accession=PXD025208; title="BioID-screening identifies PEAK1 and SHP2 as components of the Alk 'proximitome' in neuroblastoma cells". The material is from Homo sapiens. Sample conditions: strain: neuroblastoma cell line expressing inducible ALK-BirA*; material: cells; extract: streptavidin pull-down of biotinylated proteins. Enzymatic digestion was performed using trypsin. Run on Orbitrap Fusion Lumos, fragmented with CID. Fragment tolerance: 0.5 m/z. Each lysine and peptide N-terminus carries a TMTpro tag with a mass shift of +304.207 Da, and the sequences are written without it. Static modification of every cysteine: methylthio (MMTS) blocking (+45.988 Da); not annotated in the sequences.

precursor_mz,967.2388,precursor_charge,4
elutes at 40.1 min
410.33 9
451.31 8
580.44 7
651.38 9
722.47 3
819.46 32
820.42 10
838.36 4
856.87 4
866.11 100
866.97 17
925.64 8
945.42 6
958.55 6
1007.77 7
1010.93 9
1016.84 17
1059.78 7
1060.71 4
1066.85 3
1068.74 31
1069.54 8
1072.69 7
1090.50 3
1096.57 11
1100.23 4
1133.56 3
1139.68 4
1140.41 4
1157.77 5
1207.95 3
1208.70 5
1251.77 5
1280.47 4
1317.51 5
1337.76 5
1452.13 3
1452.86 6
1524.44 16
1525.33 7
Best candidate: ESSTESSQSAKPVSGQDTSGNTEGSPAAEK
Reliability: 0.99
Chemical formula: C140[13C]21H264N38[15N]6O64
Peak labels: y1 (451.31) | y2 (580.44) | y3 (651.38) | y4 (722.47) | y5 (819.46) | y5^2 (410.33) | y19^2 (1068.74) | b5 (838.36) | b8 (1140.41) | b11^2 (866.11) | b14^2 (1007.77) | b16^2 (1100.23) | b17^2 (1157.77) | b19^2 (1251.77) | b23^2 (1452.13) | b25^2 (1524.44) | y18-H2O^2 (1010.93)